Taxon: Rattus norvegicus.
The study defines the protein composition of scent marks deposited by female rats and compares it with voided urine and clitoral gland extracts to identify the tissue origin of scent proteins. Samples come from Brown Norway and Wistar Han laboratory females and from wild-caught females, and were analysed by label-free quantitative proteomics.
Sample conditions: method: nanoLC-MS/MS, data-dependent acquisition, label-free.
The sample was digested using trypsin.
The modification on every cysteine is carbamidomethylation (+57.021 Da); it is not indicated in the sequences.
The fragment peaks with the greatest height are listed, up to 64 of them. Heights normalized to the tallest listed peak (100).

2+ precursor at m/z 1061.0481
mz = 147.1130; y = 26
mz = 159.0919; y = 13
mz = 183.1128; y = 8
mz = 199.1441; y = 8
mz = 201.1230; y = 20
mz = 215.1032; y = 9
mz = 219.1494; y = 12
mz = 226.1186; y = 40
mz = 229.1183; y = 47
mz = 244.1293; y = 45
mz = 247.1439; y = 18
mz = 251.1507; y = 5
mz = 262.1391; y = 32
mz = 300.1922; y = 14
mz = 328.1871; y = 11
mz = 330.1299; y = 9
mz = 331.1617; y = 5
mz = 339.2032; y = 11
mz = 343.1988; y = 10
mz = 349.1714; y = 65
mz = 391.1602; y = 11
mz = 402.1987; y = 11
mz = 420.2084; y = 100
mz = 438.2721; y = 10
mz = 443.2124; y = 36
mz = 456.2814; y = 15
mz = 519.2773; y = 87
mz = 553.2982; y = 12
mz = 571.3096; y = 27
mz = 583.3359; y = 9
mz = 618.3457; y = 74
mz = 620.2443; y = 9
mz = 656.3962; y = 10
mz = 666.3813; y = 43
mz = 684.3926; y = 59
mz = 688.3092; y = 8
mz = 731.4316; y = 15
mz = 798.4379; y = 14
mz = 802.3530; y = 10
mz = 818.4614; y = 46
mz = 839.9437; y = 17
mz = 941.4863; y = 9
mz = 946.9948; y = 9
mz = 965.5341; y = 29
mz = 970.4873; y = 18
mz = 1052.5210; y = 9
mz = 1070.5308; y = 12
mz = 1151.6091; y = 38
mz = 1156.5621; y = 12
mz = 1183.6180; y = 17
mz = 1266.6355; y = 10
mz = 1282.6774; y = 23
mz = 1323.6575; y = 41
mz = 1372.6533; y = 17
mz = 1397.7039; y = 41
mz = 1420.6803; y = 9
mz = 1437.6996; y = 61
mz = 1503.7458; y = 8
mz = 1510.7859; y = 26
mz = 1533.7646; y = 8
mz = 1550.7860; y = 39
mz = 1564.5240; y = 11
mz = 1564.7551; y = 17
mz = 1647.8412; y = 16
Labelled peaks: 147.1130: y1 | 262.1391: y2 | 349.1714: y3 | 420.2084: y4 | 519.2773: y5 | 618.3457: y6 | 731.4316: y7 | 818.4614: y8 | 965.5341: y9 | 1151.6091: y10 | 1266.6355: y11 | 1323.6575: y12 | 1437.6996: y13 | 1550.7860: y14 | 839.9437: y15++ | 946.9948: y17++ | 229.1183: b2 | 328.1871: b3 | 443.2124: b4 | 571.3096: b5 | 684.3926: b6 | 798.4379: b7 | 970.4873: b9 | 1156.5621: b10 | 1503.7458: b13 | 244.1293: y2-H2O | 331.1617: y3-H2O | 402.1987: y4-H2O | 1420.6803: y13-NH3 | 1533.7646: y14-NH3 | 553.2982: b5-H2O | 666.3813: b6-H2O | 1372.6533: b12-H2O | 201.1230: a2 | 300.1922: a3 | 656.3962: a6 | 199.1441: internal VV | 215.1032: internal DV | 330.1299: internal DVD | 343.1988: internal VDK | 456.2814: internal VDKL | 159.0919: immonium W
Interpretation: LDVDKLNGDWFSIVVASDK (confidence 0.99)
Molecular formula: C96H149N23O31 | Calculated mass: 2120.0790 Da | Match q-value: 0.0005 | Termini: one end was not made by the enzyme | Residues the ladder does not order: L1-D2